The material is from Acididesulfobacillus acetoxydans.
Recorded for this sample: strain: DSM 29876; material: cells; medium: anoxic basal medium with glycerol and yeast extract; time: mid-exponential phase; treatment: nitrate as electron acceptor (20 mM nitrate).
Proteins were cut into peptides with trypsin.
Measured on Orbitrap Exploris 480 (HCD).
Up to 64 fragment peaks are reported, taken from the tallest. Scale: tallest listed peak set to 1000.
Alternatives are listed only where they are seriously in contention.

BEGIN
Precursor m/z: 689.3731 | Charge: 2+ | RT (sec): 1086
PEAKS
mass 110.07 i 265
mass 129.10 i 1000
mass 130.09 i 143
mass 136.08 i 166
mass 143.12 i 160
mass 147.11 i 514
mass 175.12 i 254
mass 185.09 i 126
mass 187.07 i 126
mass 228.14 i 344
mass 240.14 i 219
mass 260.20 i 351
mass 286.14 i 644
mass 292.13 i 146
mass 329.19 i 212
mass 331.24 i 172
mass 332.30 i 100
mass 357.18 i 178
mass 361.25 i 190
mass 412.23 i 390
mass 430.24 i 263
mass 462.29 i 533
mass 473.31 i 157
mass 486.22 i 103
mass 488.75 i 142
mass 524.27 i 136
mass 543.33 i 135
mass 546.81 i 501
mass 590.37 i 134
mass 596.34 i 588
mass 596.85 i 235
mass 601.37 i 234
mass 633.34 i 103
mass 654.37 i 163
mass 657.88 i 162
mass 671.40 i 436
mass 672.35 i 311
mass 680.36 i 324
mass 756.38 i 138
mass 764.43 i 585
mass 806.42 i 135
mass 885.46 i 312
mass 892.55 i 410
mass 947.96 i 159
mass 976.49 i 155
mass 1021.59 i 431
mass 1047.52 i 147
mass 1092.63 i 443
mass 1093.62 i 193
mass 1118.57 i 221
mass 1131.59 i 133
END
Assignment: ADVAEKYQAAALK
Confidence: secure, 99%
Other possibilities: n/a
Elemental formula: C61H100N16O20; Monoisotopic mass: 1376.7300 Da; Cleavages seen: 11 of 12; Source protein: Sulfite reductase (NADPH) (DEACI_1836, A0A8S0VWS6); Protein's organism: Acididesulfobacillus acetoxydans; Measured neutral mass: 1376.732 Da; Cleavage: one end was not made by the enzyme
Peak identities:
y1-H2O+: 129.10
y1-NH3+: 130.09
Y immonium: 136.08
y1+: 147.11
b2+: 187.07
y2+: 260.20
b3+: 286.14
int. YQ: 292.13
a4+: 329.19
y3+: 331.24
b4+: 357.18
y5+: 473.31
b5+: 486.22
b9++: 488.75
b10++: 524.27
y10++: 546.81
y11++: 596.34
y6+: 601.37
p-H2O++: 680.36
y7+: 764.43
y8+: 892.55
b9+: 976.49
y9+: 1021.59
b10+: 1047.52
y10+: 1092.63
b11+: 1118.57